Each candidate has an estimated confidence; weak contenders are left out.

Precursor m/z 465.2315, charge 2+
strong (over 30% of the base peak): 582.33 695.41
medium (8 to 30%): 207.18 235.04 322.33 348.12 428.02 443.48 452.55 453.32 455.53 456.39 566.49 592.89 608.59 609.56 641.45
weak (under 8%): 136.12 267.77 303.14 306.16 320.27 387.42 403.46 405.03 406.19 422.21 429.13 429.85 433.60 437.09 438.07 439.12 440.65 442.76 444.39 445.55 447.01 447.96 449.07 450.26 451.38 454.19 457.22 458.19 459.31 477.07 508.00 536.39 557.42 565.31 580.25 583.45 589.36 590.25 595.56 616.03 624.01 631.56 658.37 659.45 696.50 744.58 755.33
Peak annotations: y2 +FR 322.33, y3 +M 453.32, y4 +E 582.33, y5 +L 695.41, b2 +AY 235.04, b3 +L 348.12, b6 +EMF 755.33, y4-NH3 565.31, b4-H2O 459.31, a2 207.18, a3 320.27, parent-H2O++ 456.39, imm. Y 136.12, y3 13C 454.19, y4 13C 583.45, y5 13C 696.50
Proposed peptide: AYLEMFR
Probability correct: 99%
Mods: none; Calculated monoisotopic mass: 928.4477 Da; Precursor mass error: +0.8 ppm; Precursor neutral mass: 928.448 Da; Order not fixed by the main ion series: A1-Y2

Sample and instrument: Species listed for the study: Bathymodiolus thermophilus and Bathymodiolus azoricus. The sample: material: gill tissue. Digestion enzyme: trypsin. Fragment tolerance: 0.5 m/z.